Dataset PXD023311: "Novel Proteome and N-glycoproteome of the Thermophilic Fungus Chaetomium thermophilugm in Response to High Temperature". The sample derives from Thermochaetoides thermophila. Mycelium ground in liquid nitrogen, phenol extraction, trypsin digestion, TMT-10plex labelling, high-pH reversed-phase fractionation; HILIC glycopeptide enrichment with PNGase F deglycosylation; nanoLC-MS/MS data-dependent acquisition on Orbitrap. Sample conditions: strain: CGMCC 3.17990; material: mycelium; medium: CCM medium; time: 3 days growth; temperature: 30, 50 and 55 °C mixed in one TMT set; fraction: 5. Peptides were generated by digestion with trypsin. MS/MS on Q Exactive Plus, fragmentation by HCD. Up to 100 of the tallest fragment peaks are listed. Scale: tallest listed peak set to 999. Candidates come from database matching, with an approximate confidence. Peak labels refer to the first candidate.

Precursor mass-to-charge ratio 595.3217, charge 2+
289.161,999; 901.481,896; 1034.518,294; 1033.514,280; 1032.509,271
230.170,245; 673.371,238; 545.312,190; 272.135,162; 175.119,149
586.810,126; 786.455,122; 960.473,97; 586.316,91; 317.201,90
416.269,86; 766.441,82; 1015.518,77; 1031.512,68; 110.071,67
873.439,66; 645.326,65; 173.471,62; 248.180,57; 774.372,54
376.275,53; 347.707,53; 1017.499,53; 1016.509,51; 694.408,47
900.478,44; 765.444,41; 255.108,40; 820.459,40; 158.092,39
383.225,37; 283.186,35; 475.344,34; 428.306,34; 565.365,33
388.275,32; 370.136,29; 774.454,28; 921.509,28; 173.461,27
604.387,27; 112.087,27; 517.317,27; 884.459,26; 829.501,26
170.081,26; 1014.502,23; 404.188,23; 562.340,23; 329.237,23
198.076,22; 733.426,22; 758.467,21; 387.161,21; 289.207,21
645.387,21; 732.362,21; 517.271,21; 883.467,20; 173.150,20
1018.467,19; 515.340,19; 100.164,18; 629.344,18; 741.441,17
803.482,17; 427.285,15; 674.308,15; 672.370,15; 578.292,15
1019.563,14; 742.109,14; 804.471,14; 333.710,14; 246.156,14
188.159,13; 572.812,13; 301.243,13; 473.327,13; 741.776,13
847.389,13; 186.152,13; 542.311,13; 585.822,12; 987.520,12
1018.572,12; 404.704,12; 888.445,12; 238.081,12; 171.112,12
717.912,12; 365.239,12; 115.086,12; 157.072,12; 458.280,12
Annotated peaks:
ion	m/z
y1 +R	175.119
y2 +N	289.161
y3 +D	404.188
y4 +L	517.271
y5 +Q	645.326
y6 +E	774.372
y7 +V	873.439
b1 +[TMT6plex]-S	317.201
b2 +V	416.269
b3 +E	545.312
b4 +Q	673.371
b5 +L	786.455
b6 +D	901.481
b7 +N	1015.518
y1-17	158.092
y2-17	272.135
y3-17	387.161
b6-18	883.467
b6-17	884.459
a1	289.207
a2	388.275
a3	517.317
p-18^2+	586.316
p-17^2+	586.810
imm R-17	112.087
whole tag	230.170
Interpretation: [TMT6plex]-SVEQLDNR
Match confidence: almost certain
Source protein: Transmembrane GTPase-like protein (CTHT_0026580, G0S6K9)
Location: 883-890
Neutral mass: 1188.629 Da
Order taken from the database: none